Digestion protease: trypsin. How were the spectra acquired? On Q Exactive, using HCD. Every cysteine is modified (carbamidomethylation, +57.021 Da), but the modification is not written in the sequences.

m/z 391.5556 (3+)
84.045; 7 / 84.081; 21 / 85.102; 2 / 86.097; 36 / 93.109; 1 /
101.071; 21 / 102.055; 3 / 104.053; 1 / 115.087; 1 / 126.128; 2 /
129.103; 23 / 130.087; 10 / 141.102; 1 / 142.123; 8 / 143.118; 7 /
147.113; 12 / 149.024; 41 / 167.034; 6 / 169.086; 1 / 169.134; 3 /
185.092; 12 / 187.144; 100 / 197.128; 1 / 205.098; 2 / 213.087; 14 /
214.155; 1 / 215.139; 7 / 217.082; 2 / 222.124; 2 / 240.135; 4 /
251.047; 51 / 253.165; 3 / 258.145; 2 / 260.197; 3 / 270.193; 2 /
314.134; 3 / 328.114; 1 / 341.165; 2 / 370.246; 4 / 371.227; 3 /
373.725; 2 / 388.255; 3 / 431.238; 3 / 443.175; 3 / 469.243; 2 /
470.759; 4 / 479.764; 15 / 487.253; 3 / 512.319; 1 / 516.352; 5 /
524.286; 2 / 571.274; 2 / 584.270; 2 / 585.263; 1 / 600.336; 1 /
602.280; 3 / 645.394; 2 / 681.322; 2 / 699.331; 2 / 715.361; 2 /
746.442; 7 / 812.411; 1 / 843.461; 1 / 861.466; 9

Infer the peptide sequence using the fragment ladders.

The precursor, m/z 391.5556 with charge state 3+, has neutral mass 1171.645 Da.

The y ions, taken from the C-terminus, build up from water plus a proton (19.018):
y1 147.113: +128.095 = K
y2 260.197: +113.084 = L/I
y3 388.255: +128.058 = Q
y4 516.352: +128.097 = K
y5 645.394: +129.042 = E
y6 746.442: +101.048 = T
y7 861.466: +115.024 = D
The last y ion falls 311.19 short of MH+, which corresponds to a stretch that the mass alone does not identify

Putting the steps together: [311.19]DTEKQLK. This is not a full sequence. Mass does not tell L from I, so L stands for either.

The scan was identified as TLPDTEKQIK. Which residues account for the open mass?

Gap 311.19 -> TLP (311.185)
Calculated mass 1171.645 Da; observed 1171.645 Da.

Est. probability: 0.99
Assigned peaks:
- 84.05: Imm-E-H2O
- 84.08: Imm-K-NH3
- 86.10: Imm-L/I
- 101.07: Imm-Q
- 102.06: Imm-E
- 129.10: y1-H2O
- 130.09: y1-NH3
- 147.11: y1
- 185.09: int(PD-CO)
- 187.14: a2
- 197.13: b2-H2O
- 213.09: int(PD)
- 215.14: b2
- 217.08: int(DT)
- 240.14: int(EK-H2O)
- 258.15: int(EK)
- 260.20: y2
- 314.13: int(PDT)
- 370.25: y3-H2O
- 371.23: y3-NH3
- 373.73: y6++
- 388.26: y3
- 431.24: y7++
- 443.18: int(PDTE)
- 470.76: y8-H2O++
- 479.76: y8++
- 487.25: int(TEKQ)
- 516.35: y4
- 571.27: int(PDTEK)
- 645.39: y5
- 699.33: int(PDTEKQ)
- 746.44: y6
- 843.46: y7-H2O
- 861.47: y7